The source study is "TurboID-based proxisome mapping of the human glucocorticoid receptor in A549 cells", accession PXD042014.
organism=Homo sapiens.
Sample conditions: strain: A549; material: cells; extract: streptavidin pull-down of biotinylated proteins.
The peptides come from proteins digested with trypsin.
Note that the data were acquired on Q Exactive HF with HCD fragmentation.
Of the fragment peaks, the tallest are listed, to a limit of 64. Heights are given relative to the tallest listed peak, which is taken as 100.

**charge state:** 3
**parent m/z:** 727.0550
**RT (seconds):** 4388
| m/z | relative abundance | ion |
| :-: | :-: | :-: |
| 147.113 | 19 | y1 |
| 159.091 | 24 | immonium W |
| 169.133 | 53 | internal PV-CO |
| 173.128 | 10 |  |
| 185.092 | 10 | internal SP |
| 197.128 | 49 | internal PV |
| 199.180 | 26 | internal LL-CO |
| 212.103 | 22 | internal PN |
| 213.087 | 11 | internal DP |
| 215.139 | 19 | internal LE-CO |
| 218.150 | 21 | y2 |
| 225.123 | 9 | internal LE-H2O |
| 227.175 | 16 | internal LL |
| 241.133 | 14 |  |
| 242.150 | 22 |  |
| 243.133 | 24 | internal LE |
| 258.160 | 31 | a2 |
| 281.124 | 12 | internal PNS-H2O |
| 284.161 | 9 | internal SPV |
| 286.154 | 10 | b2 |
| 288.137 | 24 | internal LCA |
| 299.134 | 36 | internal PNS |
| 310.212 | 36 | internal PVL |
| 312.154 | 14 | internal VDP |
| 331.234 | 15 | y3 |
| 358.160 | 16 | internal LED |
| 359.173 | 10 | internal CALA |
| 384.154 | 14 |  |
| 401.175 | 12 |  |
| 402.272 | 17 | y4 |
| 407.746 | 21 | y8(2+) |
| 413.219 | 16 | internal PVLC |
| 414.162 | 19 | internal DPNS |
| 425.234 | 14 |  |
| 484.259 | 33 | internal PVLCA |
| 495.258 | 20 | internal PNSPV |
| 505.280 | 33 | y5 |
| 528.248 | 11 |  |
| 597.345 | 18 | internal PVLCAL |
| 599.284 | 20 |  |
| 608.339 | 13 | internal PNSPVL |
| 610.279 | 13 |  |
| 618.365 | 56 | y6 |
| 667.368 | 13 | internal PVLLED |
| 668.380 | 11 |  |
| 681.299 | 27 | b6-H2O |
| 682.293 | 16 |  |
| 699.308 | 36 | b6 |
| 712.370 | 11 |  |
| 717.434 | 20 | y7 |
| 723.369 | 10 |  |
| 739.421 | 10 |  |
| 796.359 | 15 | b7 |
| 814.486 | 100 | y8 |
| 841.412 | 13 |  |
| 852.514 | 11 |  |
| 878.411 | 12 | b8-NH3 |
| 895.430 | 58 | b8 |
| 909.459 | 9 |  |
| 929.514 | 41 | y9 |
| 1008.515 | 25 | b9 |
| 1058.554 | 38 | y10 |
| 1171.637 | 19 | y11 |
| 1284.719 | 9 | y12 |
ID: WVDPNSPVLLEDPVLCALAK
Match confidence: 0.99
Modifications: none; Elemental formula: C100H159N23O29S; Precursor error: +1.7 ppm; Share of listed intensity explained: 84%; Cleavages seen: 15 of 19